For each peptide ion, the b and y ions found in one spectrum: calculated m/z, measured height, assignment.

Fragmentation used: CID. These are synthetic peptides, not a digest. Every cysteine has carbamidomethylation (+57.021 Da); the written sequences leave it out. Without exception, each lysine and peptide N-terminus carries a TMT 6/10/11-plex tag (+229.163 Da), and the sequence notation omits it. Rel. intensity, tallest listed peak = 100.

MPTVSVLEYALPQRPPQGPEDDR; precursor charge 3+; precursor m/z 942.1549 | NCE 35
290.146 10 y2
344.648 2 y6^2
361.211 14 b1
405.173 2 y3
505.731 2 y9^2
559.311 3 b3
583.781 1 y10^2
631.268 3 y5
658.380 5 b4
688.290 7 y6
696.337 6 y12^2
745.412 6 b5
752.879 3 y13^2
788.397 2 y14^2
816.348 2 y7
844.480 10 b6
869.929 22 y15^2
908.005 12 b14^2
913.401 2 y8
957.564 6 b7
990.992 3 y17^2
1010.454 18 y9
1040.526 3 y18^2
1069.088 2 b17^2
1084.043 8 y19^2
1086.607 14 b8
1097.598 3 b18^2
1133.577 4 y20^2
1210.646 8 b20^2
1232.627 100 y22^2
1249.670 4 b9
1268.159 66 b21^2
1320.707 8 b10
1325.673 28 b22^2
1433.791 10 b11
1815.004 2 b14

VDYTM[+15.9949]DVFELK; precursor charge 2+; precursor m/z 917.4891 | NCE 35
329.239 17 b1
376.276 38 y1
444.266 98 b2
489.360 53 y2
490.287 12 y6^2
607.329 19 b3
618.402 23 y3
708.377 19 b4
753.373 5 y10^2
765.471 39 y4
855.412 6 b5
864.539 100 y5
970.439 44 b6
979.566 18 y6
1069.507 19 b7
1126.602 5 y7
1216.576 9 b8
1227.649 9 y8
1345.618 19 b9
1390.713 27 y9
1458.702 17 b10
1505.740 8 y10

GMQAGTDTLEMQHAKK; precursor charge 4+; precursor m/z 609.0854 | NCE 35
314.548 8 y4^3
357.234 2 y5^3
367.270 15 y2^2
376.276 10 y1
400.914 12 y6^3
402.789 48 y3^2
418.232 5 b2
443.929 8 y7^3
471.318 83 y4^2
481.623 12 y8^3
515.306 27 y9^3
535.348 30 y5^2
546.291 27 b3
553.648 22 y10^3
600.868 62 y6^2
617.328 20 b4
630.017 2 y13^3
665.389 100 y7^2
674.349 18 b5
686.689 12 b15^3
721.931 50 y8^2
733.534 5 y2
772.455 27 y9^2
775.397 12 b6
815.382 10 b13^2
829.969 20 y10^2
880.492 8 y11^2
890.424 10 b7
909.003 5 y12^2
944.522 2 y13^2
991.472 12 b8
1104.556 5 b9
1233.598 5 b10

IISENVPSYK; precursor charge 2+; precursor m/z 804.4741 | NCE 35
343.254 14 b1
376.276 7 y1
456.338 12 b2
539.339 5 y2
543.370 6 b3
626.371 4 y3
672.413 11 b4
723.424 100 y4
786.456 36 b5
822.492 7 y5
885.524 52 b6
936.535 10 y6
1065.578 5 y7
1069.609 3 b8
1152.610 16 y8
1232.672 3 b9
1265.694 13 y9

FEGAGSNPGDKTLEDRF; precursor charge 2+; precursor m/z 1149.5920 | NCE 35
322.187 4 y2
377.239 7 b1
437.214 9 y3
506.281 27 b2
563.303 14 b3
566.257 3 y4
634.340 18 b4
679.341 4 y5
691.361 13 b5
703.878 4 y10^2
759.901 2 b11^2
760.899 8 y11^2
778.393 13 b6
780.389 8 y6
804.415 2 y12^2
810.425 3 b12^2
832.926 4 y13^2
866.967 3 b13^2
868.444 3 y14^2
892.436 73 b7
896.955 37 y15^2
931.488 6 b14^2
961.476 7 y16^2
989.002 19 b15^2
989.489 17 b8
1046.510 13 b9
1067.052 43 b16^2
1137.646 85 y7
1161.537 100 b10
1252.673 6 y8
1309.695 5 y9
1406.748 55 y10
1518.795 6 b11
1520.791 9 y11
1607.823 4 y12
1619.843 3 b12
1664.844 11 y13
1732.927 3 b13
1735.881 3 y14
1792.903 16 y15
1861.970 11 b14
1921.945 5 y16
1976.997 31 b15

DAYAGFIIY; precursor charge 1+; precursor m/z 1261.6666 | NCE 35
416.234 3 b2
579.298 11 b3
650.335 14 b4
707.356 16 b5
854.425 59 b6
967.509 100 b7
1080.593 96 b8

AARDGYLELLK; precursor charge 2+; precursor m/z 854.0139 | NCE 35
301.207 10 b1
372.244 5 b2
376.276 81 y1
488.774 5 b7^2
489.360 29 y2
528.346 19 b3
553.296 10 b8^2
602.444 48 y3
609.838 19 b9^2
643.372 86 b4
666.380 19 b10^2
668.395 10 y9^2
700.394 14 b5
703.914 10 y10^2
731.486 29 y4
844.570 95 y5
863.457 5 b6
976.541 10 b7
1007.634 5 y6
1064.655 100 y7
1105.584 52 b8
1179.682 29 y8
1218.668 19 b9
1331.752 48 b10

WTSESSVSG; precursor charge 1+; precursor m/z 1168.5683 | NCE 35
416.250 40 b1
517.297 30 b2
604.329 25 b3
733.372 100 b4
820.404 60 b5
907.436 100 b6
1006.504 70 b7
1093.536 30 b8

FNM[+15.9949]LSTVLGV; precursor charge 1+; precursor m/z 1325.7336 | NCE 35
491.282 6 b2
638.317 4 b3
751.401 8 b4
838.433 9 b5
939.481 28 b6
1038.549 85 b7
1151.633 100 b8
1208.655 43 b9

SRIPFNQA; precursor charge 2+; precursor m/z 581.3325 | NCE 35
218.114 3 y2
317.202 2 b1
332.156 7 y3
342.224 3 b4^2
415.758 14 b5^2
472.779 44 b6^2
473.303 46 b2
479.225 4 y4
536.809 100 b7^2
576.278 5 y5
586.387 5 b3
683.440 2 b4
689.362 11 y6
830.509 13 b5
845.463 5 y7
944.552 17 b6